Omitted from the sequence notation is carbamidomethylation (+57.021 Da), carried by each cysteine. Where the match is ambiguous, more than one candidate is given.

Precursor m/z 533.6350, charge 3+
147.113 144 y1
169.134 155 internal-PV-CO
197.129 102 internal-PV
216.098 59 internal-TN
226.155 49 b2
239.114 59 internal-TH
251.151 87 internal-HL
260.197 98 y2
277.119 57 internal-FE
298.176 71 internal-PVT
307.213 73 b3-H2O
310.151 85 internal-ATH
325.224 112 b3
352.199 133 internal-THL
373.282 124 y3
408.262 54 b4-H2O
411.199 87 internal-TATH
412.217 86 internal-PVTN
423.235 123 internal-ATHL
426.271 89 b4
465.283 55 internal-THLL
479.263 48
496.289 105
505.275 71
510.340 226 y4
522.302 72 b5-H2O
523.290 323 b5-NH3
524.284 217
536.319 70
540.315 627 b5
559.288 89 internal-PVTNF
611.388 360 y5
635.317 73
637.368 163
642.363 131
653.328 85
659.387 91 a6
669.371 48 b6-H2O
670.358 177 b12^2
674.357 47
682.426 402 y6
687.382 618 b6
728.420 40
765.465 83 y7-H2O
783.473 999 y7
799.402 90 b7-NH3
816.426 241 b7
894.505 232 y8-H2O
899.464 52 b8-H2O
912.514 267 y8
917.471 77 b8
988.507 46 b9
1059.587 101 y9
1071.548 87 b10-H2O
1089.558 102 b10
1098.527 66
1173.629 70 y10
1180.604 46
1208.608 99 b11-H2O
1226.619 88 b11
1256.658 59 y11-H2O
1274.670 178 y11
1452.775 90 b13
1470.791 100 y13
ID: KPVTNFETATHLLK
Certainty: 99%
Could also be: none in contention
Elemental formula: C73H119N19O21
Precursor mass error: +0.2 ppm
Matched intensity: 87%
Cleavages seen: 13 of 13
Source protein: Amino acid transporter transmembrane domain-containing protein (g.17538, A0A1B6GB63)

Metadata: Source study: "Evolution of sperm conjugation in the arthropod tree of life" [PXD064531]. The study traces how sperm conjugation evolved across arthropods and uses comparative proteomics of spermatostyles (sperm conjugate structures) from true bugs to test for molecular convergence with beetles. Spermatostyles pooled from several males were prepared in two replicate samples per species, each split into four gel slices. Experimental condition: organism: Cuerna striata; material: spermatostyles (pooled from several males); extract: SDS-PAGE gel slice, in-gel tryptic digest; fraction: gel slice 3. Proteolysis: trypsin. Analysis was carried out on Orbitrap Fusion Lumos.